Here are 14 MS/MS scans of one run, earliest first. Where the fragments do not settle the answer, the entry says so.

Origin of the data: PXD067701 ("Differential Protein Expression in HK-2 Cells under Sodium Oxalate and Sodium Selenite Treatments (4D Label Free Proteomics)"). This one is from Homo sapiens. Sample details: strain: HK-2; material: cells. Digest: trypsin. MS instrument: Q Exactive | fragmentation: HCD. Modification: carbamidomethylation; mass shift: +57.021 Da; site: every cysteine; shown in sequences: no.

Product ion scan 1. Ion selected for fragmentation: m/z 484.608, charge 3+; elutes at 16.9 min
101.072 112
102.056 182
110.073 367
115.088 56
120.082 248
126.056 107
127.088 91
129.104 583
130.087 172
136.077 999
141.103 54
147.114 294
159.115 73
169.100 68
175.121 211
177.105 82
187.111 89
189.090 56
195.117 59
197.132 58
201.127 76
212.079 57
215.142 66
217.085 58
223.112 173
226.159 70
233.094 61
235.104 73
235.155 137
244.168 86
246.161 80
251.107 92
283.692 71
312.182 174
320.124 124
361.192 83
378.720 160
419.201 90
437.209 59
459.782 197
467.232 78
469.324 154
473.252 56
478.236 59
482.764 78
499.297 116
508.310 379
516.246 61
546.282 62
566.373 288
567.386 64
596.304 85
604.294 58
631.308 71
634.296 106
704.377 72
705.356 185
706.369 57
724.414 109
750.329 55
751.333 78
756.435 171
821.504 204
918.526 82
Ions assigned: y(1) at 147.114; y(4) at 469.324; y(5) at 566.373; y(5)²⁺ at 283.692; y(8) at 821.504; y(9)²⁺ at 459.782; y(10)²⁺ at 508.310; b(2) at 251.107; b(4) at 437.209; b(6) at 631.308; y(1)-H2O at 129.104; y(1)-NH3 at 130.087; y(10)-H2O²⁺ at 499.297; b(2)-H2O at 233.094; b(3)-H2O at 320.124; b(4)-H2O at 419.201; b(5)-H2O at 516.246; a(2) at 223.112; immonium Y at 136.077
Proposed peptide: YSSVPPPSAPPPKK
Confidence: probable
Alternatives: none
Taxon: Homo sapiens
Precursor neutral mass: 1450.802 Da

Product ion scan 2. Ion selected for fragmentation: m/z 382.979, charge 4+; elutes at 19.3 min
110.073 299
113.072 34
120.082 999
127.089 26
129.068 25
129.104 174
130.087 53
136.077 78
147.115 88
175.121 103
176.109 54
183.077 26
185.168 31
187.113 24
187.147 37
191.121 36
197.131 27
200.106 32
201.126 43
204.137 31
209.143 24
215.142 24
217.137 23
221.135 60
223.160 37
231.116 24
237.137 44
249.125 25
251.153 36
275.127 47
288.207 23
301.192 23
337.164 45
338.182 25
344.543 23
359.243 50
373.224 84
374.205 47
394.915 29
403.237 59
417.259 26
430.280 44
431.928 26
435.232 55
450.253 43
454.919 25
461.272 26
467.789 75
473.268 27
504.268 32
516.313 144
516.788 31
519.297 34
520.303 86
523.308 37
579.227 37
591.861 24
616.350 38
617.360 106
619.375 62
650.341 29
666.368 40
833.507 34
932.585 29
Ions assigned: y(1) at 147.115; y(4) at 520.303; y(5) at 619.375; y(7) at 833.507; y(7)²⁺ at 417.259; y(8) at 932.585; y(10)²⁺ at 591.861; y(10)³⁺ at 394.915; y(12)³⁺ at 461.272; y(1)-H2O at 129.104; y(1)-NH3 at 130.087; a(2) at 191.121; internal TI-CO at 187.147; internal TI-H2O at 197.131; internal AQ at 200.106; internal VT at 201.126; internal VH-CO at 209.143; internal TI at 215.142; internal HI-CO at 223.160; internal VH at 237.137; internal HI at 251.153; internal HH at 275.127; internal AQH at 337.164; internal AQHI at 450.253; internal VHHV at 473.268; immonium H at 110.073; immonium F at 120.082
Proposed peptide: FAQHIVTIVHHVK
Confidence: likely
Alternatives: none
Precursor neutral mass: 1527.887 Da

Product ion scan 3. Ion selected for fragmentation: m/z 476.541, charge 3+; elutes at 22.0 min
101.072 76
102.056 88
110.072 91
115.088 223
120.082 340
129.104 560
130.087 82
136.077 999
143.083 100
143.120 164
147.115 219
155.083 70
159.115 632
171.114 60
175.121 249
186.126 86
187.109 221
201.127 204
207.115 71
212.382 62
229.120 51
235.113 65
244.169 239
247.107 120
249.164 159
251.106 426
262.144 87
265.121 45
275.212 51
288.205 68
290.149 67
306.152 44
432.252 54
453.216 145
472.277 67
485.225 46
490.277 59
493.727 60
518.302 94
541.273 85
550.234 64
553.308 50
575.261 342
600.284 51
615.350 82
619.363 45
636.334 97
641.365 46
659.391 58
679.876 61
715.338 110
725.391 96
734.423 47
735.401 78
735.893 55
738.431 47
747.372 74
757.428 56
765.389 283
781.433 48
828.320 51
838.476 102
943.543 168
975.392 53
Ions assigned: y(1) at 175.121; y(2) at 290.149; y(3) at 453.216; y(4) at 600.284; y(7)²⁺ at 493.727; y(8)²⁺ at 575.261; b(6) at 828.320; b(7) at 975.392; a(2) at 251.106; internal YRDD at 550.234; immonium F at 120.082; immonium Y at 136.077
Proposed peptide: DYYRDDFYDR
Confidence: probable
Alternatives: none
Taxon: Homo sapiens
Precursor neutral mass: 1426.601 Da

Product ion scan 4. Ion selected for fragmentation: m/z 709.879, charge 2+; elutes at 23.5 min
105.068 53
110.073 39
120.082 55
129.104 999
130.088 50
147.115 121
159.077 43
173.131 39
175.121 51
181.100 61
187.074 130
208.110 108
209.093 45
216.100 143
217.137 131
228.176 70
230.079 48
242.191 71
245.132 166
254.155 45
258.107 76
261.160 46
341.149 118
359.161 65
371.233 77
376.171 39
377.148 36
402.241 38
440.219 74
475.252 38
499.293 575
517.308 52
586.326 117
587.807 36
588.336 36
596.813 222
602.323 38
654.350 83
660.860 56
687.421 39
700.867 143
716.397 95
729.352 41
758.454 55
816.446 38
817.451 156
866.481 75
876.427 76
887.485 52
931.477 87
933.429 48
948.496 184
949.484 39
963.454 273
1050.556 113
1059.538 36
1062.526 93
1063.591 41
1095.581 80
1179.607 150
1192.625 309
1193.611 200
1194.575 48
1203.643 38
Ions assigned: y(1) at 175.121; y(7) at 866.481; y(10) at 1193.611; b(2)-H2O at 208.110; b(2)-NH3 at 209.093; parent-H2O²⁺ at 700.867
Proposed peptide: QPPTESQVTYLR
Confidence: possible
Alternatives: none
Precursor neutral mass: 1417.743 Da

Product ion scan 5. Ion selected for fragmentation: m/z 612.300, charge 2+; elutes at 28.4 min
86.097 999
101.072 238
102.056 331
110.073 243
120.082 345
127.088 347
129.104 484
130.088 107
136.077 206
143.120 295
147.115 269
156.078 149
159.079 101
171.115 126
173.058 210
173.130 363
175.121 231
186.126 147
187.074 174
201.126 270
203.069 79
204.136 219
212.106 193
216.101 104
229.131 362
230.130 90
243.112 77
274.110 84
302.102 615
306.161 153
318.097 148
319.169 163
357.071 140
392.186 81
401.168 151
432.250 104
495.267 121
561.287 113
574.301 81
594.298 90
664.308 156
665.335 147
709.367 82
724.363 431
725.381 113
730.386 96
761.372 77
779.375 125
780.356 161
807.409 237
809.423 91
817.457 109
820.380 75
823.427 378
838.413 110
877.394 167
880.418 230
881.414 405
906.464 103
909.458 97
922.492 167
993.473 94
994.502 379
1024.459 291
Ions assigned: y(1) at 147.115; y(2) at 204.136; y(7) at 709.367; y(8) at 838.413; y(9) at 909.458; b(2) at 187.074; y(1)-H2O at 129.104; y(1)-NH3 at 130.088; y(2)-H2O at 186.126; a(2) at 159.079; immonium Q at 101.072; immonium E at 102.056; immonium F at 120.082
Proposed peptide: GEQAEAMFGVGK
Confidence: probable
Alternatives: none
Taxon: Homo sapiens
Precursor neutral mass: 1222.585 Da

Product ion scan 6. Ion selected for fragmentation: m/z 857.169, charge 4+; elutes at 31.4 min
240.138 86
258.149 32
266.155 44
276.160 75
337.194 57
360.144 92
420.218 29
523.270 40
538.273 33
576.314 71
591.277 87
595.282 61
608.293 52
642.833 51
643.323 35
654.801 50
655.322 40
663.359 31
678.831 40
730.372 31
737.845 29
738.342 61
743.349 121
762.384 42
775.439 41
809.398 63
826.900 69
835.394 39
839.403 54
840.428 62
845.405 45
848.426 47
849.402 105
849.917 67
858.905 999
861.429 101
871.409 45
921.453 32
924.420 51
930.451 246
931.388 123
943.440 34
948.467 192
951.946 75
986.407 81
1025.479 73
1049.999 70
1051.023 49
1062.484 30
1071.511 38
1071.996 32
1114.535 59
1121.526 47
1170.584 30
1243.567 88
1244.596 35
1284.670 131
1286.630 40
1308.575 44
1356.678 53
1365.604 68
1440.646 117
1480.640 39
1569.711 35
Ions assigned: y(4) at 420.218; y(6) at 591.277; y(7) at 738.342; y(8) at 809.398; y(9) at 924.420; y(10) at 1025.479; y(13) at 1308.575; y(13)²⁺ at 654.801; y(14) at 1365.604; y(15) at 1480.640; y(19)²⁺ at 951.946; y(22)²⁺ at 1071.511; b(6) at 608.293; b(9) at 861.429; b(10) at 948.467; b(11)²⁺ at 523.270; b(14) at 1284.670; b(14)²⁺ at 642.833; b(17)²⁺ at 762.384; y(19)-NH3²⁺ at 943.440; y(22)-H2O²⁺ at 1062.484; b(10)-H2O at 930.451; b(23)-NH3²⁺ at 1051.023; internal PAA at 240.138; internal PPA at 266.155
Proposed peptide: GSTHPQPGVSPPAAPAAPGPK[Carbamyl]DGPGETDAFGNSEGK
Confidence: unlikely
Alternatives: none
Precursor neutral mass: 3424.647 Da

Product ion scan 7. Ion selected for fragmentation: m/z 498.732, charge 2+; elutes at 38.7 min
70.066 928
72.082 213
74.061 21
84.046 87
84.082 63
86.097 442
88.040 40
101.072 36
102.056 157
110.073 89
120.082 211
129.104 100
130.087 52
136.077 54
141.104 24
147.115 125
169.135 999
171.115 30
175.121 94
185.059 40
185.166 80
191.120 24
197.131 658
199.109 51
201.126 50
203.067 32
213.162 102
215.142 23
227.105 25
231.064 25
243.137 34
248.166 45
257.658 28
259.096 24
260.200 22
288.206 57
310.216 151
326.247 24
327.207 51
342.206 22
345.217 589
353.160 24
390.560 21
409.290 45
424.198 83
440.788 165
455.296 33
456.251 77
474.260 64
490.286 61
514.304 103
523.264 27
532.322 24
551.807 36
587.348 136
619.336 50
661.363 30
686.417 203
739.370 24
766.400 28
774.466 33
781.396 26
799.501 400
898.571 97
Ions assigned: y(1) at 175.121; y(2) at 288.206; y(4) at 490.286; y(5) at 619.336; y(6) at 766.400; b(2) at 231.064; a(1) at 88.040; a(2) at 203.067; immonium E-H2O at 84.046; immonium L/I at 86.097; immonium E at 102.056; immonium F at 120.082
Proposed peptide: DDFEMAIR
Confidence: likely
Alternatives: none
Precursor neutral mass: 995.449 Da

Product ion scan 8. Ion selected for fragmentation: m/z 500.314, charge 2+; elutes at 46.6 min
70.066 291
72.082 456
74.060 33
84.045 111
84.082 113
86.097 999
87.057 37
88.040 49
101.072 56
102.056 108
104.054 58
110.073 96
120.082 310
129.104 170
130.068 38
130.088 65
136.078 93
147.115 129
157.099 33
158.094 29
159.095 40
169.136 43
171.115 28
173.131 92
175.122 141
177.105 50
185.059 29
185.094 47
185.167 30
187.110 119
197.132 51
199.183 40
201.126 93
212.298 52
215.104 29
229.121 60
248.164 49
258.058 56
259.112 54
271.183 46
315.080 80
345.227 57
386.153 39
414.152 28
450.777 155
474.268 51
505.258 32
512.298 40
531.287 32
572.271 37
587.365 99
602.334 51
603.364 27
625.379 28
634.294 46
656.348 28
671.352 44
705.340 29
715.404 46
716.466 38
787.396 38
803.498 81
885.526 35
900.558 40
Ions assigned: y(1) at 147.115; y(2) at 248.164; y(6) at 716.466; y(7) at 803.498; y(8) at 900.558; y(8)²⁺ at 450.777; b(2) at 197.132; y(1)-H2O at 129.104; y(1)-NH3 at 130.088; a(2) at 169.136; internal PS-CO at 157.099; internal SL-CO at 173.131; internal PS at 185.094; internal SL at 201.126; immonium P at 70.066; immonium V at 72.082; immonium T at 74.060; immonium E-H2O at 84.045; immonium K-NH3 at 84.082; immonium L/I at 86.097; immonium E at 102.056
Proposed peptide: VPSLILETK
Confidence: likely
Alternatives: none
Precursor neutral mass: 998.613 Da

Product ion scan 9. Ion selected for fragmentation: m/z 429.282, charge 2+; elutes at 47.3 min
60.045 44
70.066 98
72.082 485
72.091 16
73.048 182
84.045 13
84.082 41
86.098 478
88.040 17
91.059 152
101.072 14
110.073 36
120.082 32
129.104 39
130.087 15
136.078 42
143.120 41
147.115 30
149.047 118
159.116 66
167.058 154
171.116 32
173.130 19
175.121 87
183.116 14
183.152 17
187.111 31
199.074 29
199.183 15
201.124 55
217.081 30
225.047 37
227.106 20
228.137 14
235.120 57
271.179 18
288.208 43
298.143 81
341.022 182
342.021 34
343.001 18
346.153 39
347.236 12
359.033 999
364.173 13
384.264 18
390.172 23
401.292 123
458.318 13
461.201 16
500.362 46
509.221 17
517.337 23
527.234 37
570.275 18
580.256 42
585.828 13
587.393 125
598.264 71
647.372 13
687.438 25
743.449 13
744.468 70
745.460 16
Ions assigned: y(1) at 147.115; y(3) at 347.236; y(5) at 517.337; y(7) at 687.438; y(8) at 744.468; b(2) at 171.116; b(3) at 228.137; y(1)-H2O at 129.104; y(1)-NH3 at 130.087; a(2) at 143.120; immonium S at 60.045; immonium K-NH3 at 84.082; immonium L/I at 86.098
Proposed peptide: LGGLGISIK
Confidence: likely
Alternatives: none
Precursor neutral mass: 856.549 Da

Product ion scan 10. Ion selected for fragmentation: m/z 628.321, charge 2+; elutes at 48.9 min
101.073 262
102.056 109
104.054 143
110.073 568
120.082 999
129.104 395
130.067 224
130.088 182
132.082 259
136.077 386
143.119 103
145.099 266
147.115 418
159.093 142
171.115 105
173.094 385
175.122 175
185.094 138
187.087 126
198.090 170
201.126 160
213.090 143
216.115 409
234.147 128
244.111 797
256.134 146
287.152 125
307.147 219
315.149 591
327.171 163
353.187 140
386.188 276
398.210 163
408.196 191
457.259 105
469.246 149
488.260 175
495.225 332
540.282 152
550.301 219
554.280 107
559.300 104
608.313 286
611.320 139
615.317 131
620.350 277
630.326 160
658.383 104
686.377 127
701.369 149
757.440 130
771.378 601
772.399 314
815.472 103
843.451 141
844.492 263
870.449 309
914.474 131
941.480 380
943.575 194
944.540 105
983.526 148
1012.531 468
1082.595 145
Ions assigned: y(1) at 147.115; y(2) at 307.147; y(3) at 408.196; y(4) at 495.225; y(5) at 608.313; y(6) at 771.378; y(7) at 870.449; y(8) at 941.480; y(9) at 1012.531; b(2) at 244.111; b(3) at 315.149; b(4) at 386.188; y(1)-H2O at 129.104; y(1)-NH3 at 130.088; a(2) at 216.115; a(3) at 287.152; immonium Y at 136.077; immonium W at 159.093
Proposed peptide: GWAAVYLSTCK
Confidence: confident
Alternatives: none
Taxon: Homo sapiens
Precursor neutral mass: 1254.627 Da

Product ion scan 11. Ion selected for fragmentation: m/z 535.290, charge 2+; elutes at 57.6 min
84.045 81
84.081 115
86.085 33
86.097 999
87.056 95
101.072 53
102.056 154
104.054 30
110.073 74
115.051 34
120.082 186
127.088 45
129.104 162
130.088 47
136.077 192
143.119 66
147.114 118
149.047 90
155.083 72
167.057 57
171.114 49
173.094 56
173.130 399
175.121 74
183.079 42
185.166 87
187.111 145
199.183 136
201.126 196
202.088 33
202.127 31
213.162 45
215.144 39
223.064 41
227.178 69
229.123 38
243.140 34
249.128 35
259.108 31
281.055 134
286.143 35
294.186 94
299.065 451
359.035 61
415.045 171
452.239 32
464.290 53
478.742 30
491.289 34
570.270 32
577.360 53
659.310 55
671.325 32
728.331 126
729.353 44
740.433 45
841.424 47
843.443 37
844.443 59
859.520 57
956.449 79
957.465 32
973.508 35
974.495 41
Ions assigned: y(1) at 147.114; y(2) at 294.186; y(4) at 464.290; y(5) at 577.360; y(6) at 740.433; y(1)-H2O at 129.104; y(1)-NH3 at 130.088; b(2)-H2O at 183.079; b(6)-H2O at 659.310; a(1) at 102.056; a(2) at 173.094; immonium E-H2O at 84.045; immonium K-NH3 at 84.081; immonium L/I at 86.097; immonium F at 120.082; immonium Y at 136.077
Proposed peptide: EAEYLAVFK
Confidence: likely
Alternatives: none
Precursor neutral mass: 1068.565 Da

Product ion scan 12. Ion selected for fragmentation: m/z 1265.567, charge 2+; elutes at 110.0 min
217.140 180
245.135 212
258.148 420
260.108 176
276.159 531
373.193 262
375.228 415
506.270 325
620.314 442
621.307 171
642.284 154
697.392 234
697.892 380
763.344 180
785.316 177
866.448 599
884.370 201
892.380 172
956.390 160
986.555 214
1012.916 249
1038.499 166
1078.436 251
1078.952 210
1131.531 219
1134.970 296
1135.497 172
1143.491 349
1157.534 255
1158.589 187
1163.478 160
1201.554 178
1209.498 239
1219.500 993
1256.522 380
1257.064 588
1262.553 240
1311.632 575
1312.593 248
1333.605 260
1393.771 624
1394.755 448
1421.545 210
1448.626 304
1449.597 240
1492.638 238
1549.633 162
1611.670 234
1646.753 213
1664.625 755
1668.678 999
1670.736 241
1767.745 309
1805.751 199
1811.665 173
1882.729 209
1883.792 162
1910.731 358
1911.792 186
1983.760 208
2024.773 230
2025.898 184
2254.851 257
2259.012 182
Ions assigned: y(2) at 276.159; y(3) at 375.228; y(4) at 506.270; y(5) at 620.314; y(7) at 866.448; y(9) at 1038.499; y(12) at 1311.632; y(13) at 1448.626; y(14) at 1611.670; y(15) at 1668.678; y(16) at 1767.745; y(21)²⁺ at 1143.491; b(2) at 245.135; b(3) at 373.193; b(7) at 763.344; b(11) at 1219.500; b(13) at 1421.545; b(14) at 1492.638; b(15) at 1549.633; b(16) at 1664.625; y(2)-H2O at 258.148; y(21)-NH3²⁺ at 1134.970; a(2) at 217.140; parent-H2O²⁺ at 1256.522; parent-NH3²⁺ at 1257.064; internal MQ at 260.108
Proposed peptide: IMQSSSEVGYDAMAGDFVNMVEK with a sodium ion in place of a proton (+21.982 Da); the site is not settled
Confidence: probable
Alternatives: none
Taxon: Homo sapiens
Precursor neutral mass: 2529.119 Da

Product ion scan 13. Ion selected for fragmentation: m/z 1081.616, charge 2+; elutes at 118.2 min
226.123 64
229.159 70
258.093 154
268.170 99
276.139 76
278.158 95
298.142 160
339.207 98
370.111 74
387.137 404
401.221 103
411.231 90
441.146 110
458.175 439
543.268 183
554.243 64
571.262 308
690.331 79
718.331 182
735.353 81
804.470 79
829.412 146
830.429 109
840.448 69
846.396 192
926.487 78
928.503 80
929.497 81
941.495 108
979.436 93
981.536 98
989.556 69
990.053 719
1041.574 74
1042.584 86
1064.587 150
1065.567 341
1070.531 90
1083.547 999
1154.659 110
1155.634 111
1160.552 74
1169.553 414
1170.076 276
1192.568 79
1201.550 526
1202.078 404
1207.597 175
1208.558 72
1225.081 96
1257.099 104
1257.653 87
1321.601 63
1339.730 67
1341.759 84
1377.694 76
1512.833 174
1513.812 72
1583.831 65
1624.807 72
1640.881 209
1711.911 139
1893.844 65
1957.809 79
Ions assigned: y(3) at 401.221; y(7) at 829.412; y(8) at 928.503; y(9) at 1041.574; y(10) at 1154.659; y(20)²⁺ at 989.556; b(4) at 339.207; y(9) isotope at 1042.584
Proposed peptide: AIPGLAGAGNSVLLVSNLNPER
Confidence: likely
Alternatives: none
Precursor neutral mass: 2161.217 Da

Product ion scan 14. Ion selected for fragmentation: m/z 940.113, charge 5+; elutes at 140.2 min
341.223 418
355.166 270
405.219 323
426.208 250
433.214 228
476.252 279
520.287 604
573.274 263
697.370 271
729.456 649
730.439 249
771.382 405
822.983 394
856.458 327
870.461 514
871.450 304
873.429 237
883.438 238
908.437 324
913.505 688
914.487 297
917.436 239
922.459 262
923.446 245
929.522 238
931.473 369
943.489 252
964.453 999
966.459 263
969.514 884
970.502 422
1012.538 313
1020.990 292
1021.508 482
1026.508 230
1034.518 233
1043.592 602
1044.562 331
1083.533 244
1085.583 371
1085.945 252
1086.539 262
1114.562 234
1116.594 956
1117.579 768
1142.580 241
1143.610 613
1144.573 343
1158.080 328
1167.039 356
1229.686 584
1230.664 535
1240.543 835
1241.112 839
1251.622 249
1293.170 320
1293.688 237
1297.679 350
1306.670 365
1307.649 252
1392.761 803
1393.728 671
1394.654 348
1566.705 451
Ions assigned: none
Proposed peptide: none found
Precursor neutral mass: 4695.529 Da